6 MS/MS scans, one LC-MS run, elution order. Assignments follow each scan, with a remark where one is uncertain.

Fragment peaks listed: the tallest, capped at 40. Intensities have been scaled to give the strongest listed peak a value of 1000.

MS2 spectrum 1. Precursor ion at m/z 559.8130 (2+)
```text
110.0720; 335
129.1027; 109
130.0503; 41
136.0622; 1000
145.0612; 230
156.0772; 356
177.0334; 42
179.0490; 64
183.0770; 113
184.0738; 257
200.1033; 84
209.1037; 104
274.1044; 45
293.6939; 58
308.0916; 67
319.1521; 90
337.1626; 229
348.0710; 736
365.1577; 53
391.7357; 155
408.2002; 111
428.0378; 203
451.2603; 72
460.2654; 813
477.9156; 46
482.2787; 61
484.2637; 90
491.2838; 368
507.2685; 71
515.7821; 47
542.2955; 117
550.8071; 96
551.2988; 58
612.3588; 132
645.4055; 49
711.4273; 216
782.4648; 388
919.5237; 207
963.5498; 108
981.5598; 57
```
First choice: unidentified

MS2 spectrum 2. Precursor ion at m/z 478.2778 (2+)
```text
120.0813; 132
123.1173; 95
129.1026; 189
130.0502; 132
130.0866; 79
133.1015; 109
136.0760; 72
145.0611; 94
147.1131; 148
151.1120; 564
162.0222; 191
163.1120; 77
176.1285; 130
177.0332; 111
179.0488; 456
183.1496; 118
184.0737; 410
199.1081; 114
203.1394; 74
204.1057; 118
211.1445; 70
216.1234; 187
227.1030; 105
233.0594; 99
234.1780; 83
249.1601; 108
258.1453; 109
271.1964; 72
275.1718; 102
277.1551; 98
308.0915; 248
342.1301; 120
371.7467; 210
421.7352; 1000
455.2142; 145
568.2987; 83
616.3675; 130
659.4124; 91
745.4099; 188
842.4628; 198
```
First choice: LPEDLIQK (prob. 99%)
Theoretical neutral mass: 954.5386 Da
Precursor error: +2.6 ppm
Matched intensity: 39%
From protein: Fatty acid-binding protein, liver (Fabp1, P12710)
Assigned peaks:
mz,ion
147.11,y1
275.17,y2
616.37,y5
745.41,y6
842.46,y7
421.74,y7^2
211.14,b2
455.21,b4
568.30,b5
129.10,y1-H2O
130.09,y1-NH3
258.15,y2-NH3
183.15,a2
342.13,int(PED)

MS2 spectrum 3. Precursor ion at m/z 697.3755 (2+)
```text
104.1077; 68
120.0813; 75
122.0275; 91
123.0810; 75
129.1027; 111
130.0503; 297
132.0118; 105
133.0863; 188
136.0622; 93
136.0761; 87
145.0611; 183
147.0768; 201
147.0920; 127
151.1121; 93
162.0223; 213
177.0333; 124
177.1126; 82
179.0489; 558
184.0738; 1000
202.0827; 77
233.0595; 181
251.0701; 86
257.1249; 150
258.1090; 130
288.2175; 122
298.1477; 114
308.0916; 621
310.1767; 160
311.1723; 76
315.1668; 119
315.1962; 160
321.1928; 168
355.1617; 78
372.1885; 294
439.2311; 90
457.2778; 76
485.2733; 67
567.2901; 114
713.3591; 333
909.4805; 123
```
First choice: NSLGIPVPAAAGAQQ (prob. 90%)
Theoretical neutral mass: 1392.7361 Da
Precursor error: +0.2 ppm
Matched intensity: 44%
From protein: Casein kinase II subunit alpha (Csnk2a1, Q60737)
Assigned peaks:
mz,ion
147.08,y1
713.36,y8
909.48,y10
202.08,b2
315.17,b3
372.19,b4
485.27,b5
130.05,y1-NH3
257.12,y2-H2O
258.11,y2-NH3
184.07,b2-H2O
355.16,b4-NH3
457.28,a5
311.17,int(PAAA)
439.23,int(PAAAGA)

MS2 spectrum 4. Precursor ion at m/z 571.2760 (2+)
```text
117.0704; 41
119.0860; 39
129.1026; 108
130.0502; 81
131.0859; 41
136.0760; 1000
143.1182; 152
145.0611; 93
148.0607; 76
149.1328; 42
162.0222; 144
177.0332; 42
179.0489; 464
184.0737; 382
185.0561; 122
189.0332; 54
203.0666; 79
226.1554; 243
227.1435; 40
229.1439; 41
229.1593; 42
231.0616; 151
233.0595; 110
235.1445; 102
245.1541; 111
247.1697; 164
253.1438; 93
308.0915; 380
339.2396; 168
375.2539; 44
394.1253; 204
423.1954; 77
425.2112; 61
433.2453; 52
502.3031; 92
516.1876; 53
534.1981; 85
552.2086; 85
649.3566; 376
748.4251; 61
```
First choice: DDYVPKLYE (prob. 85%) / another sequence or form (prob. 15%)
Theoretical neutral mass: 1140.5339 Da
Precursor error: +3.1 ppm
Matched intensity: 39%
From protein: Phosphatidylethanolamine-binding protein 1 (Pebp1, P70296)
Assigned peaks:
mz,ion
148.06,y1
649.36,y5
748.43,y6
231.06,b2
394.13,b3
130.05,y1-H2O
203.07,a2
339.24,int(PKL)
502.30,int(PKLY)
136.08,imm Y

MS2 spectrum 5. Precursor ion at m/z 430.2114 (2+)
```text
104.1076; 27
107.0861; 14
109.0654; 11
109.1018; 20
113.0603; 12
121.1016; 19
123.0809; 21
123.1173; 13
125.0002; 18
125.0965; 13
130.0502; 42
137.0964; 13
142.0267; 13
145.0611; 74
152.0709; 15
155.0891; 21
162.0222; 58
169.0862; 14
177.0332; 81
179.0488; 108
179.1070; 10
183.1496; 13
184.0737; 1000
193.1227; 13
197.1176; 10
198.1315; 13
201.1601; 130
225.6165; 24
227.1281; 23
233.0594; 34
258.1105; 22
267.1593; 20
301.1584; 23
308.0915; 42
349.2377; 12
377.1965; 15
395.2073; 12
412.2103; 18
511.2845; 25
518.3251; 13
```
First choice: unknown

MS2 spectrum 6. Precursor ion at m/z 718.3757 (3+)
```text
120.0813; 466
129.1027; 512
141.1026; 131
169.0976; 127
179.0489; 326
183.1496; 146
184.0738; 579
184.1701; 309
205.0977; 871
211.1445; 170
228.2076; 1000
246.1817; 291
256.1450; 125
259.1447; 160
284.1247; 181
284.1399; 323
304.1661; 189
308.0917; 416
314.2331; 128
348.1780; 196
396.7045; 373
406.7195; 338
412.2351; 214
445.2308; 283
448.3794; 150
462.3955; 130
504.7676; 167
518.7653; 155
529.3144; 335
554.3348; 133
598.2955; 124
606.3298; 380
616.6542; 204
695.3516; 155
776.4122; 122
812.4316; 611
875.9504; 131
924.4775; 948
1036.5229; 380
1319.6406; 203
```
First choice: none found

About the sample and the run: Source organism: Mus musculus. Recorded for this sample: material: liver; strain: C57BL/KS; genotype: Lepr db/+; health: lean control; time: age 15 weeks. The workflow contained no protease digestion step. Fragmented using HCD.